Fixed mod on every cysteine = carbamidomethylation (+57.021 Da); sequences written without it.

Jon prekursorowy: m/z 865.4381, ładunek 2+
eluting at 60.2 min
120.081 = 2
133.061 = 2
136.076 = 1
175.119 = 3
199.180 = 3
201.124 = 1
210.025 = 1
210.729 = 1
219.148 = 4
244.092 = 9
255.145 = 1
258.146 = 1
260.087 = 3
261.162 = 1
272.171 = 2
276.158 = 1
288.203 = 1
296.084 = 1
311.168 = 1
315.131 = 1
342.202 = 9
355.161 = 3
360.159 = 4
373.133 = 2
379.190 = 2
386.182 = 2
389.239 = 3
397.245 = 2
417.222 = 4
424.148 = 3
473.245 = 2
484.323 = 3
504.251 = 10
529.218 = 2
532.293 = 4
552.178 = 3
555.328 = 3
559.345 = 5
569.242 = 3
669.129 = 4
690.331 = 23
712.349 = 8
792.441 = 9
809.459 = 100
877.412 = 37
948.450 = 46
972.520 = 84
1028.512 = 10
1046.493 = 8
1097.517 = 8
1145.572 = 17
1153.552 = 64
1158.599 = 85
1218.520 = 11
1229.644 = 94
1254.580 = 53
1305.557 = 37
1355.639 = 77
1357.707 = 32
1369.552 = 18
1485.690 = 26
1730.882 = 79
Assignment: DGSIQAWYPNNPVLR 99%
Formula: C78H116N22O23; Mass error: +1.9 ppm; Cleavages seen: 9 of 14; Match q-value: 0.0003; Organism: Chlamydomonas reinhardtii; Order not shown by the fragments: D1-S3, P9-N11, P12-V13
What each peak is:
- 175.119: y1
- 288.203: y2
- 484.323: y4
- 809.459: y7
- 972.520: y8
- 1158.599: y9
- 1229.644: y10
- 1357.707: y11
- 260.087: b3
- 792.441: y7-NH3
- 355.161: b4-H2O
- 201.124: internal SI
- 258.146: internal GSI
- 311.168: internal NPV
- 386.182: internal QAW
- 136.076: imm Y

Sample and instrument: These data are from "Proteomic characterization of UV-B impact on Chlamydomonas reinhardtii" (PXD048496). In terms of species, the sample is from Chlamydomonas reinhardtii. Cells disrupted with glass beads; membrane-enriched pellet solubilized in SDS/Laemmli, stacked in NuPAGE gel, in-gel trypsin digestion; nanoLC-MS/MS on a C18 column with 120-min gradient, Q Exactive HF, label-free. Conditions of this sample: material: cells, membrane-enriched pellet; treatment: UV-B; time: 16 h; medium: High Salt Medium. The protease used was trypsin. Spectra were acquired on Q Exactive HF.